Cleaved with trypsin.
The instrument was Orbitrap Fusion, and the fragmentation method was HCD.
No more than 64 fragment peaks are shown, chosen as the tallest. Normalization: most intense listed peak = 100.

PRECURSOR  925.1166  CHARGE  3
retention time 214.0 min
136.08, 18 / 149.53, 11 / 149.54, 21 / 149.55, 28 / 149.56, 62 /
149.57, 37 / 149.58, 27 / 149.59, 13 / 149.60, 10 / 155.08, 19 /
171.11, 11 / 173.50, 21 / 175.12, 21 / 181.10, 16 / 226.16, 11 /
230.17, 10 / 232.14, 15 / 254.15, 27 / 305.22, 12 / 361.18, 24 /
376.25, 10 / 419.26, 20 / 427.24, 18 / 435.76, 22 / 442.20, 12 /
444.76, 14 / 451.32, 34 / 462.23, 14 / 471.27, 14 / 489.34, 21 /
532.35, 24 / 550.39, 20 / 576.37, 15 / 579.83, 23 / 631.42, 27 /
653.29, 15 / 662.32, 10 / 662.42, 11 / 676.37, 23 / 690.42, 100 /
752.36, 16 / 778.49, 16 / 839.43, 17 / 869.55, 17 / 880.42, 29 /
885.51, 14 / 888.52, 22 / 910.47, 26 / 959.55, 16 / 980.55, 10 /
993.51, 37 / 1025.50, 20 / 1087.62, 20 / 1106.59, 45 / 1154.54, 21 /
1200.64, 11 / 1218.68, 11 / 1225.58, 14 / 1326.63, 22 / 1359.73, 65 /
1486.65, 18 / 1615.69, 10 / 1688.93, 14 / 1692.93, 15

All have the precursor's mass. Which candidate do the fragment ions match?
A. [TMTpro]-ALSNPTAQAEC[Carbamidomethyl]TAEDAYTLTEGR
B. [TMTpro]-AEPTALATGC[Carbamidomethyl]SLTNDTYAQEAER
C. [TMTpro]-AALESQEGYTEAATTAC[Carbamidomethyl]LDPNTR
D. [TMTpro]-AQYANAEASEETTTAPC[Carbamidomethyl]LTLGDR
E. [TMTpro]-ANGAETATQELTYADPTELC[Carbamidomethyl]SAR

It is A, [TMTpro]-ALSNPTAQAEC[Carbamidomethyl]TAEDAYTLTEGR. Tally of matched b and y ions: 21 for A, 2 for B, 2 for C, 2 for D and 2 for E.

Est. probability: 99%
Ions assigned:
m/z 690.42: b4
m/z 910.47: y8
m/z 361.18: y3
m/z 676.37: y6
m/z 1326.63: y12
m/z 888.52: b6
m/z 1154.54: y10
m/z 175.12: y1
m/z 489.34: b2
m/z 1087.62: b8
m/z 1025.50: y9
m/z 136.08: immonium Y
m/z 1486.65: y13
m/z 839.43: y7
m/z 959.55: b7
m/z 181.10: y3^2
m/z 232.14: y2
m/z 576.37: b3
m/z 462.23: y4
m/z 1225.58: y11
m/z 305.22: cleaved tag
m/z 662.42: a4
m/z 376.25: b1
m/z 1615.69: y14